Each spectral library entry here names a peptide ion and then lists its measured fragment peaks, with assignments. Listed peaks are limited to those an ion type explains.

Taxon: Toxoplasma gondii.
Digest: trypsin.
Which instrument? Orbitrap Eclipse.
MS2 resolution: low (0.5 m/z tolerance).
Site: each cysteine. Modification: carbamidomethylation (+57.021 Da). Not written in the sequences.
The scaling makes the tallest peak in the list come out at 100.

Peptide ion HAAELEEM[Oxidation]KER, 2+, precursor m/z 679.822
175.1 | 10 (y1)
181.1 | 31 (a2)
209.2 | 100 (b2)
262.1 | 15 (b3-H2O)
280.2 | 12 (b3)
409.3 | 15 (b4)
410.2 | 2 (b4 isotope)
522.3 | 8 (b5)
523.2 | 3 (b5 isotope)
575.9 | 6 (y9++)
579.5 | 14 (y4)
611.5 | 19 (y10++)
651.4 | 6 (b6)
652.3 | 3 (b6 isotope)
671.1 | 48 (precursor-H2O++)
708.4 | 7 (y5)
709.4 | 2 (y5 isotope)
780.4 | 4 (b7)
837.5 | 14 (y6)
838.5 | 4 (y6 isotope)
950.6 | 14 (y7)
951.6 | 6 (y7 isotope)
1079.7 | 13 (y8)
1080.6 | 7 (y8 isotope)
1132.6 | 3 (y9-H2O)
1150.7 | 59 (y9)
1151.7 | 35 (y9 isotope)
1221.7 | 22 (y10)
1222.7 | 14 (y10 isotope)
Posterior probability: 99%

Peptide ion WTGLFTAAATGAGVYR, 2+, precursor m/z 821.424
120.1 | 16 (imm(F))
260.2 | 11 (a2)
288.2 | 16 (b2)
327.2 | 28 (b3-H2O)
338.2 | 9 (y2)
345.2 | 27 (b3)
458.3 | 12 (b4)
494.3 | 7 (y4)
565.4 | 7 (y5)
577.4 | 8 (a5)
622.5 | 21 (y6)
623.5 | 8 (y6 isotope)
719.6 | 8 (y15-H2O++)
723.4 | 26 (y7)
724.5 | 14 (y7 isotope)
794.6 | 49 (y8)
795.6 | 15 (y8 isotope)
812.7 | 10 (precursor-H2O++)
865.5 | 72 (y9)
866.5 | 24 (y9 isotope)
936.6 | 71 (y10)
937.6 | 21 (y10 isotope)
1037.7 | 100 (y11)
1038.7 | 38 (y11 isotope)
1184.8 | 78 (y12)
1185.8 | 41 (y12 isotope)
1297.8 | 9 (y13)
1354.9 | 36 (y14)
1355.9 | 24 (y14 isotope)
1455.8 | 8 (y15)
Posterior probability: 99%

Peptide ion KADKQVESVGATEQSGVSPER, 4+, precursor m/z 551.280
157.1 | 10 (y1-H2O)
175.2 | 16 (y1)
315.2 | 9 (b3)
401.2 | 34 (y3)
402.2 | 9 (y3 isotope)
471.3 | 12 (y4-NH3)
488.3 | 100 (y4)
489.3 | 30 (y4 isotope)
493.5 | 10 (b9++)
543.4 | 19 (a5)
545.5 | 15 (y10++)
557.5 | 19 (b11++)
587.4 | 27 (y5)
588.5 | 9 (y5 isotope)
599.0 | 55 (b12-H2O++)
644.4 | 72 (y6)
645.4 | 27 (y6 isotope)
672.5 | 20 (b13++)
731.4 | 71 (y7)
732.4 | 21 (y7 isotope)
799.5 | 14 (b7)
859.5 | 11 (y8)
Posterior probability: 99%

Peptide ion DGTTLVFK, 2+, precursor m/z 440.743
86.1 | 42 (imm(L/I))
88.0 | 37 (a1)
120.0 | 22 (imm(F))
129.1 | 42 (y1-H2O)
145.0 | 25 (a2)
147.1 | 62 (y1)
173.1 | 21 (b2)
274.2 | 10 (b3)
276.2 | 20 (y2-H2O)
294.2 | 100 (y2)
357.2 | 16 (b4-H2O)
393.3 | 56 (y3)
394.3 | 11 (y3 isotope)
431.8 | 17 (precursor-H2O++)
470.3 | 11 (b5-H2O)
506.4 | 42 (y4)
507.4 | 13 (y4 isotope)
607.5 | 53 (y5)
608.4 | 22 (y5 isotope)
708.5 | 19 (y6)
709.6 | 9 (y6 isotope)
765.6 | 8 (y7)
Posterior probability: 99%

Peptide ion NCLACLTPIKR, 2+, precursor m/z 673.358
175.1 | 31 (y1)
247.1 | 9 (a2)
258.2 | 8 (b2-NH3)
275.1 | 59 (b2)
371.2 | 10 (b3-NH3)
388.2 | 26 (b3)
399.3 | 9 (y3-NH3)
459.2 | 11 (b4)
479.8 | 14 (y8++)
513.4 | 31 (y4)
614.4 | 45 (y5)
615.5 | 12 (y5 isotope)
616.6 | 15 (y10++)
664.3 | 23 (precursor-H2O++)
727.6 | 37 (y6)
728.5 | 18 (y6 isotope)
887.6 | 61 (y7)
888.5 | 29 (y7 isotope)
912.5 | 9 (b8-H2O)
958.7 | 100 (y8)
959.7 | 41 (y8 isotope)
1071.8 | 51 (y9)
1072.8 | 24 (y9 isotope)
Posterior probability: 99%